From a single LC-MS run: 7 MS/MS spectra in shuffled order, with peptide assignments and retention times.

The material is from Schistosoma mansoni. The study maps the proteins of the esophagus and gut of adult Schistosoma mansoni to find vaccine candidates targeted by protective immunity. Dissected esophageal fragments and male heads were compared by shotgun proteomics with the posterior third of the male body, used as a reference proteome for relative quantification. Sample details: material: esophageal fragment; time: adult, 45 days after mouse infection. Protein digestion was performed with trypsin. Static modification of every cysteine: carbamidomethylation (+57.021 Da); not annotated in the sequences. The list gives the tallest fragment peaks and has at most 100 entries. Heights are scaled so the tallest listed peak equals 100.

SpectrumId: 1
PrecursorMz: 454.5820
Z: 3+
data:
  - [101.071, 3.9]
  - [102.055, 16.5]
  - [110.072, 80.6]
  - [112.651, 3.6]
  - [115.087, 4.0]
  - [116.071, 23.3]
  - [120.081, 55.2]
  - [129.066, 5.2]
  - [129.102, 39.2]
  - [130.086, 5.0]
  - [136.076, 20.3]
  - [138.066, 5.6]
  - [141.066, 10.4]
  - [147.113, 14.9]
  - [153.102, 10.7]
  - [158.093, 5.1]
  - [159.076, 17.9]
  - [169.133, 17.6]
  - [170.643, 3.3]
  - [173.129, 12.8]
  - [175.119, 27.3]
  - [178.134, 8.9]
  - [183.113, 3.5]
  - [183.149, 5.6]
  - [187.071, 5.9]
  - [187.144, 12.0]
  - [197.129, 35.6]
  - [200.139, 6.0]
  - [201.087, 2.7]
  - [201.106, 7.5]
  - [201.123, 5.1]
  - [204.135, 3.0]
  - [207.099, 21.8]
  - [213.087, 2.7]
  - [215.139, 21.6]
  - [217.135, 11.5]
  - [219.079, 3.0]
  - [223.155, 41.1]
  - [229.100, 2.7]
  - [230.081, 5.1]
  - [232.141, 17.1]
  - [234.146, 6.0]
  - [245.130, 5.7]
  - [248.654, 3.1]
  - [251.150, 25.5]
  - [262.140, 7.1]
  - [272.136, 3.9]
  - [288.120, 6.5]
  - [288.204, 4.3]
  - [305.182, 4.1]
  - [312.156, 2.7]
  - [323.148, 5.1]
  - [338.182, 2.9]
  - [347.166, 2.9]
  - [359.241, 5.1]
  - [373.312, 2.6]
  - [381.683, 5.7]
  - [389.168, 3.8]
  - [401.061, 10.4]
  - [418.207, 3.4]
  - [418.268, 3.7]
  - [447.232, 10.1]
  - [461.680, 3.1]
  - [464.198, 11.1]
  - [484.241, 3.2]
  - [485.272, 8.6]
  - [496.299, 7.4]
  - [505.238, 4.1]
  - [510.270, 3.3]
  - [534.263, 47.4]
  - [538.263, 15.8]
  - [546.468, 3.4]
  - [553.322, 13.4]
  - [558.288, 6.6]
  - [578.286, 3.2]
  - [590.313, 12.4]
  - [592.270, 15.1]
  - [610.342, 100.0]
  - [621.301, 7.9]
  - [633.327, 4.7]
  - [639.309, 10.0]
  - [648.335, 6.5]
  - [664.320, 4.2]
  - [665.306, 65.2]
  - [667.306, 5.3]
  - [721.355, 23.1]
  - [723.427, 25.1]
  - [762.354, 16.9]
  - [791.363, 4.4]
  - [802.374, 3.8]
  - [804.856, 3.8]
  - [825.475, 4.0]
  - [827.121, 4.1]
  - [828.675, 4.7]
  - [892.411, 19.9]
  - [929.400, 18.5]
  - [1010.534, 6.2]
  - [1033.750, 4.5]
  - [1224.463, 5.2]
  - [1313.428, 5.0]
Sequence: HITGETLGGHAIR
P(correct): 99%
Not ruled out: nothing close
Peak annotations: y1 = 175.12; y2 = 288.20; y3 = 359.24; y4 = 496.30; y4^2 = 248.65; y5 = 553.32; y6 = 610.34; y7 = 723.43; y10 = 1010.53; b2 = 251.15; b5 = 538.26; b6 = 639.31; y1-NH3 = 158.09; b6-H2O = 621.30; a2 = 223.16; a5 = 510.27; int TGE = 288.12; int GGHA = 323.15; int TGET = 389.17; imm. E = 102.06; imm. H = 110.07
Probable co-eluting peptide: ADMGDLASK, 2+, precursor 454.21. Ions: y1 = 147.11; b2 = 187.07; y2 = 234.15; y3 = 305.18; y4 = 418.27; y6 = 590.31; y7 = 721.36
Elution time: 28.4 minutes

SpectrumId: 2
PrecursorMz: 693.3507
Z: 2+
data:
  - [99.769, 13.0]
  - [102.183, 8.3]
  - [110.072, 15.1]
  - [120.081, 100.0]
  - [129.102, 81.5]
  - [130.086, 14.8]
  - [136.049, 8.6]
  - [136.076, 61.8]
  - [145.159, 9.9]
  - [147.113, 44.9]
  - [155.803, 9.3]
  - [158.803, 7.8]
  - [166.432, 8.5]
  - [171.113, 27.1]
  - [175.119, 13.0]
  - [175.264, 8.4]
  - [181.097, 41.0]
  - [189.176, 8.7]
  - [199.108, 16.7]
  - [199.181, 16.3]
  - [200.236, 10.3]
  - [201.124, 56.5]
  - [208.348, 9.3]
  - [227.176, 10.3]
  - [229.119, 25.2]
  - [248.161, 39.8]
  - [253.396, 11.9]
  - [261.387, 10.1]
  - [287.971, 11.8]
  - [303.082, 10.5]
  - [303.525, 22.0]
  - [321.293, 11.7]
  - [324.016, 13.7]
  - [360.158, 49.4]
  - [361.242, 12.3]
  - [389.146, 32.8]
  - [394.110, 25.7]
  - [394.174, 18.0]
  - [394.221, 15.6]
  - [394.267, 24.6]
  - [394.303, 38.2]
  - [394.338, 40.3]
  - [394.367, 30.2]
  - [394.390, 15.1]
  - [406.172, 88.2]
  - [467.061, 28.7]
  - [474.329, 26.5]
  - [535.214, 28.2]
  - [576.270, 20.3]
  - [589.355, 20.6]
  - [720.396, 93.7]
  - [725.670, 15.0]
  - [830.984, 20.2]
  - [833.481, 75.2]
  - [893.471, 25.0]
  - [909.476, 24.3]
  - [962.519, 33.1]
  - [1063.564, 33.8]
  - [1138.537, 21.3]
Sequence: [-17.0265]-QNPTELMDLLTK
P(correct): 99%
Not ruled out: nothing close
Peak annotations: y1 = 147.11; y2 = 248.16; y3 = 361.24; y4 = 474.33; y5 = 589.36; y6 = 720.40; y7 = 833.48; y8 = 962.52; y9 = 1063.56; b10 = 1138.54; y1-H2O = 129.10; y1-NH3 = 130.09; b4-H2O = 406.17; b5-H2O = 535.21; int LMD = 360.16
Elution time: 85.0 minutes

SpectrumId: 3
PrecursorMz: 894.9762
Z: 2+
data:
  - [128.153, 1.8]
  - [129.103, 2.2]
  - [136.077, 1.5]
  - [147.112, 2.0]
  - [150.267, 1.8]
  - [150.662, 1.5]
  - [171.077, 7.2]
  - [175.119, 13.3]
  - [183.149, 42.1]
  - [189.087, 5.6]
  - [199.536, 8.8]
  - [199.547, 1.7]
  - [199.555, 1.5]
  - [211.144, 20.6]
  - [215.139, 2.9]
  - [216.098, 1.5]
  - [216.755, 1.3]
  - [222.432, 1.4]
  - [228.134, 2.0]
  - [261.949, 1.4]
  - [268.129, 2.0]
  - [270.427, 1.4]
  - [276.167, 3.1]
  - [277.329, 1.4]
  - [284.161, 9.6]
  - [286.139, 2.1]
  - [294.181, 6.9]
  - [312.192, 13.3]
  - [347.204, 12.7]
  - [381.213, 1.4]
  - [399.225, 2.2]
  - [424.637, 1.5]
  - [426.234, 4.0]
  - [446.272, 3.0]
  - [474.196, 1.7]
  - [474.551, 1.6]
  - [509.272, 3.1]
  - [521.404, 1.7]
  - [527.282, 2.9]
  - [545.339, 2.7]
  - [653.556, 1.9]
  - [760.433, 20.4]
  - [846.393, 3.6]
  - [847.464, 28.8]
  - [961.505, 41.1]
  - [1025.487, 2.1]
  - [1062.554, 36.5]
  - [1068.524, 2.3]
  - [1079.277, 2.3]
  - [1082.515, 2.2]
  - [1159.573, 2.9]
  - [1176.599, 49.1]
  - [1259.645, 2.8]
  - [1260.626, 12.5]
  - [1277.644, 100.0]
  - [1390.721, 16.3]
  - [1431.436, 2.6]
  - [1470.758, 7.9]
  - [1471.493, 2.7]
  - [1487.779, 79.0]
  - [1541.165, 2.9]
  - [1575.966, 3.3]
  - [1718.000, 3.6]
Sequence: TSIPITNTNSGGTVVATR
P(correct): 99%
Not ruled out: nothing close
Peak annotations: y1 = 175.12; y2 = 276.17; y3 = 347.20; y4 = 446.27; y5 = 545.34; y8 = 760.43; y9 = 847.46; y10 = 961.51; y11 = 1062.55; y12 = 1176.60; y13 = 1277.64; y14 = 1390.72; y15 = 1487.78; b2 = 189.09; b4 = 399.23; y12-NH3 = 1159.57; y13-H2O = 1259.65; y13-NH3 = 1260.63; y15-NH3 = 1470.76; b2-H2O = 171.08; b3-H2O = 284.16; b4-H2O = 381.21; b11-H2O = 1068.52; int IP-CO = 183.15; int IP = 211.14; int IT = 215.14; int TN = 216.10; int PIT-H2O = 294.18; int PIT = 312.19; int PITN = 426.23; int PITNT = 527.28
Elution time: 39.9 minutes

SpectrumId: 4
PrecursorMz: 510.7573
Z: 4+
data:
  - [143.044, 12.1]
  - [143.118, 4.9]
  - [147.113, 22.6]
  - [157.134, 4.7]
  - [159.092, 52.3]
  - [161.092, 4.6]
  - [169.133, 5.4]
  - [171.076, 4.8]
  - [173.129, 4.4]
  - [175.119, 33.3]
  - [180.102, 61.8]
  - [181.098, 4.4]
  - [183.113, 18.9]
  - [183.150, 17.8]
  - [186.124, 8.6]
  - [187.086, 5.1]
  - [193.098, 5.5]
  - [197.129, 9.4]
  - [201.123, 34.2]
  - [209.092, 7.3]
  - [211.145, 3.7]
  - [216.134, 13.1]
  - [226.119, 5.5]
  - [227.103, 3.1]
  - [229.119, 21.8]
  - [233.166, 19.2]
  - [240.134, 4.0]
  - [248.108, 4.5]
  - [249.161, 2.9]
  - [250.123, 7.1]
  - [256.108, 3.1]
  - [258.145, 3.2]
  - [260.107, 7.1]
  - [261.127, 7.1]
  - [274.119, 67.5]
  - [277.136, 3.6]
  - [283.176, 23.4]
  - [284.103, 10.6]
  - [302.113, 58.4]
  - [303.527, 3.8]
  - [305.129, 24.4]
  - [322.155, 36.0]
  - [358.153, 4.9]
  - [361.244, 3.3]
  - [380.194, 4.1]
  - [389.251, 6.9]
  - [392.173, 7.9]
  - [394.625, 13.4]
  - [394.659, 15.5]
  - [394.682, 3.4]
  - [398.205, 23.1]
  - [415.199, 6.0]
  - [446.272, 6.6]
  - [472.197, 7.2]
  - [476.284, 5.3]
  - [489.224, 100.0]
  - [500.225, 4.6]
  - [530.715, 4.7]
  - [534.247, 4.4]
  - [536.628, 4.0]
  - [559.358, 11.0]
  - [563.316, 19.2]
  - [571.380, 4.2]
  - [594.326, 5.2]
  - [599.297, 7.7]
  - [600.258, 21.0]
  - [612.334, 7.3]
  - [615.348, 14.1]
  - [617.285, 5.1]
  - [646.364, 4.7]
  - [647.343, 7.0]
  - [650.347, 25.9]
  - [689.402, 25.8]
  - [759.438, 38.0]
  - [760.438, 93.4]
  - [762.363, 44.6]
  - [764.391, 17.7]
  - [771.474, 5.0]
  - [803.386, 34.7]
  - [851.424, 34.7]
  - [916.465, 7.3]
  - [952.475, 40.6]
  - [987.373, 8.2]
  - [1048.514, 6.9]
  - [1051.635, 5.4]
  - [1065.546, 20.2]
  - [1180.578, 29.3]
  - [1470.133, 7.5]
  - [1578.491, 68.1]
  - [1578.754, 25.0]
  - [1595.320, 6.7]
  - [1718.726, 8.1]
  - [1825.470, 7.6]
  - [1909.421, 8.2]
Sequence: IDWYPGKDLTSNSSNSKK
P(correct): 98%
Not ruled out: nothing close
Peak annotations: y1 = 147.11; y4 = 476.28; y5 = 563.32; y6 = 650.35; y7 = 764.39; y8 = 851.42; y9 = 952.48; y11 = 1180.58; b2 = 229.12; b3 = 415.20; a2 = 201.12; int PGK = 283.18; int PGKD = 398.21; int PGKDLT = 612.33; imm. W = 159.09
Elution time: 40.3 minutes

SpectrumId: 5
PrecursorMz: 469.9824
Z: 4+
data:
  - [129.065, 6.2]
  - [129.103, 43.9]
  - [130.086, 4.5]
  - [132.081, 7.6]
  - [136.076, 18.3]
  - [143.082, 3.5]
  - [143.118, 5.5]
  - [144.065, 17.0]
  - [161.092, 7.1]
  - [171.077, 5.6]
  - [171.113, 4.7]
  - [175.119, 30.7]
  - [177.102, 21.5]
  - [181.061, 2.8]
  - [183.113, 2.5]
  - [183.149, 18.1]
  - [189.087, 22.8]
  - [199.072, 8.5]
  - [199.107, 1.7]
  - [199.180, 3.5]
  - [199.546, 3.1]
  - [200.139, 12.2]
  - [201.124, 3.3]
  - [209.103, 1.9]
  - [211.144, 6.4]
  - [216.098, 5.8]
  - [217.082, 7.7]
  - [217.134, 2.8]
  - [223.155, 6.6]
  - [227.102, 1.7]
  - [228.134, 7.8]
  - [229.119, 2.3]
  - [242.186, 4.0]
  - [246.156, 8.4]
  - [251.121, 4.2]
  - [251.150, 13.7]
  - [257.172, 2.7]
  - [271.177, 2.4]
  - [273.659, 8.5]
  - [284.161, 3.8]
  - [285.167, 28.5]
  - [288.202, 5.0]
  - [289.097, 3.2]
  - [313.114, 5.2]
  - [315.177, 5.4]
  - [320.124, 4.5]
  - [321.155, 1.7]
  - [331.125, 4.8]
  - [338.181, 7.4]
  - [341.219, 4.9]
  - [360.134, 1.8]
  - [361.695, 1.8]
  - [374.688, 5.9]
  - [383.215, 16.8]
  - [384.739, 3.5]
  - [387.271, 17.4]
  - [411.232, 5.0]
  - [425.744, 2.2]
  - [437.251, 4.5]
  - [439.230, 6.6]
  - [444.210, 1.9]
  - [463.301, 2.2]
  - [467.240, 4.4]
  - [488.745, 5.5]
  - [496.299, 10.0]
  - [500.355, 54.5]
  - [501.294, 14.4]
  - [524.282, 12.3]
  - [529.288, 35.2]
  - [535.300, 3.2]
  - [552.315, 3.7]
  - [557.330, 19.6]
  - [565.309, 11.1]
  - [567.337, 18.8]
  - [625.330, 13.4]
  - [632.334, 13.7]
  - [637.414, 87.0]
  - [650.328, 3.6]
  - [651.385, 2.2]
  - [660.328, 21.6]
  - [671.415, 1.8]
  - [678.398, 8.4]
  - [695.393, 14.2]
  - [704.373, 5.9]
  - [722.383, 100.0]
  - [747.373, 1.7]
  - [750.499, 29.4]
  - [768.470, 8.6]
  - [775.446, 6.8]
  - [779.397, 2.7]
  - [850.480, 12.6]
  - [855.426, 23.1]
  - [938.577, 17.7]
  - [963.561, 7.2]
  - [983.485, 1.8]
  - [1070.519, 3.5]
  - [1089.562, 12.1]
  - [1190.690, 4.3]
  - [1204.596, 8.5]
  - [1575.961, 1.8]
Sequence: RQPFMFSQCQAIHAR
P(correct): 99%
Not ruled out: nothing close
Peak annotations: y1 = 175.12; y2 = 246.16; y3 = 383.22; y4 = 496.30; y5 = 567.34; y6 = 695.39; y7 = 855.43; y8 = 983.49; y9 = 1070.52; b2 = 285.17; b4 = 529.29; b5 = 660.33; a2 = 257.17; a4 = 501.29; a5 = 632.33
Probable co-eluting peptide: DTNLLKPTSVYR, 3+, precursor 469.59. Ions: b2 = 217.08; b3 = 331.13; y2 = 338.18; y3 = 437.25; b4 = 444.21; y4 = 524.28; y5 = 625.33; y6 = 722.38; y7 = 850.48; y8 = 963.56; y10 = 1190.69
Elution time: 40.3 minutes

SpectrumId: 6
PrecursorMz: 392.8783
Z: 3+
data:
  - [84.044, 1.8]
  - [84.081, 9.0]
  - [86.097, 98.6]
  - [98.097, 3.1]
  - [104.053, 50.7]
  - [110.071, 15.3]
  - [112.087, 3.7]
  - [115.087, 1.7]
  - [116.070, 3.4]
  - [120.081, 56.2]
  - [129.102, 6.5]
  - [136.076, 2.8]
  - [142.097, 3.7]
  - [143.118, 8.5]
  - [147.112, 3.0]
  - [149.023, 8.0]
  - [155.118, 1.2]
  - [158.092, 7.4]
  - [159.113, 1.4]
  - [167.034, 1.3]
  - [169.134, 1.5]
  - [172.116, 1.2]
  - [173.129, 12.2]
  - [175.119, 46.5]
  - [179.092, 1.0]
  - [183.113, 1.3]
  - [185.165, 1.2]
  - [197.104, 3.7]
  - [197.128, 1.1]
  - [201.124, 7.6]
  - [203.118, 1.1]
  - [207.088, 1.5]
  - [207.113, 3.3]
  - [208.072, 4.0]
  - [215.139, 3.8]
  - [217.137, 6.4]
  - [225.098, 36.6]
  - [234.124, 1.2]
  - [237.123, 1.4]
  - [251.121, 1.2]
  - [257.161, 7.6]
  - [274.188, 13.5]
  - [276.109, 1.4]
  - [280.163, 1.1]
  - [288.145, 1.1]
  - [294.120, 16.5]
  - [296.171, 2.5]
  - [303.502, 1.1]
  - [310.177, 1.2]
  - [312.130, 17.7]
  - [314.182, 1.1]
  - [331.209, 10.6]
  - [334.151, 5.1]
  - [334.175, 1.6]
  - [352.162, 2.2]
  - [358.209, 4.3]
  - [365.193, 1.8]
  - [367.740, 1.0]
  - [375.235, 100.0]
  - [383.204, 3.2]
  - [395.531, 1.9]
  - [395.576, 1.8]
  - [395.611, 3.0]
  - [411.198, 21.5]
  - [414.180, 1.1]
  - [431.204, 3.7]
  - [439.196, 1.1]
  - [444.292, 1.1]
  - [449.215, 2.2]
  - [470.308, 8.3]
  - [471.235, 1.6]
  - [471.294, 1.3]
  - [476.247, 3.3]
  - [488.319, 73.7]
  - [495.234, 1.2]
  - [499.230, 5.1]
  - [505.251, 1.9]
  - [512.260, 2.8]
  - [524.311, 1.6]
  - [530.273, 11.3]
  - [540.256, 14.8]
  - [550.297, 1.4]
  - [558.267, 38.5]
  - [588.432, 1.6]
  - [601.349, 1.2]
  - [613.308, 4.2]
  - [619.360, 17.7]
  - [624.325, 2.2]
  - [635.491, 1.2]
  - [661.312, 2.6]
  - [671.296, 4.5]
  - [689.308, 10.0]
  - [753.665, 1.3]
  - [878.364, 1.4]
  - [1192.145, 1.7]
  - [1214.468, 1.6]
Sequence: SHSVFMITVR
P(correct): 99%
Not ruled out: nothing close
Peak annotations: y1 = 175.12; y2 = 274.19; y3 = 375.24; y4 = 488.32; y5 = 619.36; b2 = 225.10; b3 = 312.13; b4 = 411.20; b5 = 558.27; b6 = 689.31; y1-NH3 = 158.09; y2-NH3 = 257.16; y3-NH3 = 358.21; y4-H2O = 470.31; y4-NH3 = 471.29; y5-H2O = 601.35; b2-H2O = 207.09; b3-H2O = 294.12; b5-H2O = 540.26; b6-H2O = 671.30; a2 = 197.10; a4 = 383.20; a5 = 530.27; a6 = 661.31; int TV-CO = 173.13; int TV-H2O = 183.11; int IT-H2O = 197.13; int TV = 201.12; int IT = 215.14; int SVF = 334.18; int HSVF = 471.24; imm. L/I = 86.10; imm. M = 104.05; imm. H = 110.07; imm. R-NH3 = 112.09; imm. F = 120.08
Elution time: 44.6 minutes

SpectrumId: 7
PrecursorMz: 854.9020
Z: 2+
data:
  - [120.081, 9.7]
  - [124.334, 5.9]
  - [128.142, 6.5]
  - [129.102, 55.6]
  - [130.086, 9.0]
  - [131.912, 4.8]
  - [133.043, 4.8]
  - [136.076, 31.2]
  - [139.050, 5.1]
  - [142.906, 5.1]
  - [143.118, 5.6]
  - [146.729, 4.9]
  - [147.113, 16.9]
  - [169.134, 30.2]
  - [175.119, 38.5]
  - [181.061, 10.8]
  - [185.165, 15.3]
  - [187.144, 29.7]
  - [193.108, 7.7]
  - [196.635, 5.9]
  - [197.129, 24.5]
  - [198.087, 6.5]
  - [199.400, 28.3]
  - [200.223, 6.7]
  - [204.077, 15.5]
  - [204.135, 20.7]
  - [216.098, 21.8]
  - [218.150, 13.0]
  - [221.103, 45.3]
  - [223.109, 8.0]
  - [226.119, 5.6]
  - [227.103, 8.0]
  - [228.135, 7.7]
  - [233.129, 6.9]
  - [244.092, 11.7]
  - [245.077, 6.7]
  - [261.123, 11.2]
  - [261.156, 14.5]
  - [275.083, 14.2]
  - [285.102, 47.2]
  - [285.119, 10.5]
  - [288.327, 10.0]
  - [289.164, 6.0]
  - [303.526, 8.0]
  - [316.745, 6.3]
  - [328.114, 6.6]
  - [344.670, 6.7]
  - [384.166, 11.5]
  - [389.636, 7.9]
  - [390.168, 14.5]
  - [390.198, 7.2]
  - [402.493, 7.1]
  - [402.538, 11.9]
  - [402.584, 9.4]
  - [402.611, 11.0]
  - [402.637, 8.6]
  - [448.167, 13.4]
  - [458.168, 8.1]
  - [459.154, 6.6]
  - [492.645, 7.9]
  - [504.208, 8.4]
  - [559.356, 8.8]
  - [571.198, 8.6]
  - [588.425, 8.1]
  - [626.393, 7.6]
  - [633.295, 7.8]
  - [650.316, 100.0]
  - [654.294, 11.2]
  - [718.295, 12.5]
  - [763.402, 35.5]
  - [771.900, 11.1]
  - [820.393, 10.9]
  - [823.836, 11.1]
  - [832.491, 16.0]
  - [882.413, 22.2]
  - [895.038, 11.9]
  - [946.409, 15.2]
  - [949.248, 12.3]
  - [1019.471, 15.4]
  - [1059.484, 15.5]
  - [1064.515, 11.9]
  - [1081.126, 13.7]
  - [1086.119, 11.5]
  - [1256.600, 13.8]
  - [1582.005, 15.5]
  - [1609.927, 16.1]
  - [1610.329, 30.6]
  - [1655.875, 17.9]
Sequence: M[+15.9949]HYNGVLDLPYENK
P(correct): 99%
Not ruled out: nothing close
Peak annotations: y1 = 147.11; y2 = 261.16; y3 = 390.20; y5 = 650.32; y6 = 763.40; b2 = 285.10; b3 = 448.17; b6 = 718.30; b8 = 946.41; b9 = 1059.48; y1-H2O = 129.10; y1-NH3 = 130.09; y5-NH3 = 633.30; b2-CH4SO = 221.10; b3-CH4SO = 384.17; b8-CH4SO = 882.41; int PYE = 390.17; int PYEN = 504.21; imm. Y = 136.08
Elution time: 45.9 minutes